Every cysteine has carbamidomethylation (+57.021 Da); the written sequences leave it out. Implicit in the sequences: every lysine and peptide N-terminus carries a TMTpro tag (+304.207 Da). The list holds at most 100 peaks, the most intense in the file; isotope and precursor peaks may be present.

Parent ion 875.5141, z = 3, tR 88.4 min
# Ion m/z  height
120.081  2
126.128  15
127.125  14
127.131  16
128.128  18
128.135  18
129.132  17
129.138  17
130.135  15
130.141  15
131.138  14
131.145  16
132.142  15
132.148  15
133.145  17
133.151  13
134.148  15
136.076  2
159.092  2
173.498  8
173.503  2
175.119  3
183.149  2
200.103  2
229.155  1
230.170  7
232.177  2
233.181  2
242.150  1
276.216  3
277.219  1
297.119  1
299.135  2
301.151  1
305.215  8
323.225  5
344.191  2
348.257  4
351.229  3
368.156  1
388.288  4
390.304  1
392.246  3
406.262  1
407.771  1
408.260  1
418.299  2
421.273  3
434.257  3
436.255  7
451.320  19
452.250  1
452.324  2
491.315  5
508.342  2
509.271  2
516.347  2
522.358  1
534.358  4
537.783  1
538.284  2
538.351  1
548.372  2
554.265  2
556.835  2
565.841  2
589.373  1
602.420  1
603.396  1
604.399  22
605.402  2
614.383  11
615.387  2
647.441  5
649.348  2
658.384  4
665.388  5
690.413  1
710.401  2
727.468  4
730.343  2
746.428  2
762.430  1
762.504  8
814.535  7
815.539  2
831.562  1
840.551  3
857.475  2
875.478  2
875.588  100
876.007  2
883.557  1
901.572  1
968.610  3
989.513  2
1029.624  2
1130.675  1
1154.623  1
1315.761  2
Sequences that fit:
1) SVLPISQTQAAQQGALLYK (secure, 99%)
PTMs: only the fixed ones
Molecular formula: C106[13C]14H200N26[15N]4O34
Error: +0.4 ppm
Matched intensity: 58%
From protein: Protein 4.2 (Epb42, A6HPL9)
Taxon: Rattus norvegicus
Measured neutral mass: 2623.520 Da
Ion assignments:
126.128 → tag reporter
127.125 → tag reporter
127.131 → tag reporter
128.128 → tag reporter
128.135 → tag reporter
129.132 → tag reporter
129.138 → tag reporter
130.135 → tag reporter
130.141 → tag reporter
131.138 → tag reporter
131.145 → tag reporter
132.142 → tag reporter
132.148 → tag reporter
133.145 → tag reporter
133.151 → tag reporter
134.148 → tag reporter
136.076 → immonium Y
242.150 → internal GAL
301.151 → internal TQA
305.215 → whole tag
392.246 → b1
451.320 → y1
452.324 → y1 M+1
491.315 → b2
604.399 → b3
605.402 → b3 M+1
614.383 → y2
615.387 → y2 M+1
727.468 → y3
814.535 → b5
815.539 → b5 M+1
840.551 → y4
883.557 → b6-H2O
901.572 → b6
968.610 → y6
1029.624 → b7
1130.675 → b8

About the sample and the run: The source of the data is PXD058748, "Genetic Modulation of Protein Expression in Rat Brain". The analysed material came from Rattus norvegicus. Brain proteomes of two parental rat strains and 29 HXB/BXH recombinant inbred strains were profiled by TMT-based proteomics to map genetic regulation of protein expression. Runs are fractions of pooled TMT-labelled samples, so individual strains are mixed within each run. Sample details: material: whole brain. Enzyme used for proteolysis: trypsin. Instrument: Orbitrap Fusion (fragmentation by HCD).